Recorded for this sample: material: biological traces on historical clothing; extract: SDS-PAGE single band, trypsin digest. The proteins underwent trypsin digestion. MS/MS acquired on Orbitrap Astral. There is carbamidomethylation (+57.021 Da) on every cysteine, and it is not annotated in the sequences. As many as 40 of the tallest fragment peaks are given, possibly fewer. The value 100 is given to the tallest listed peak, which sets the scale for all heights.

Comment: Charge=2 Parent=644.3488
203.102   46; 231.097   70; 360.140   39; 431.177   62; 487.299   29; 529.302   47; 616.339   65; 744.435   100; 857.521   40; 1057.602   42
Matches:
1) TEEAIKELQAR (99%)
Modifications: none | Molecular formula: C54H94N16O20 | Calculated monoisotopic mass: 1286.6830 Da | Error: +0.0 ppm | Bonds covered: 6 of 10 | Precursor neutral mass: 1286.683 Da | Residues the ladder does not order: T1-E2, L8-R11
Peak assignments:
y4 487.30
y5 616.34
y6 744.44
y7 857.52
y9 1057.60
y9^2 529.30
b2 231.10
b3 360.14
b4 431.18
a2 203.10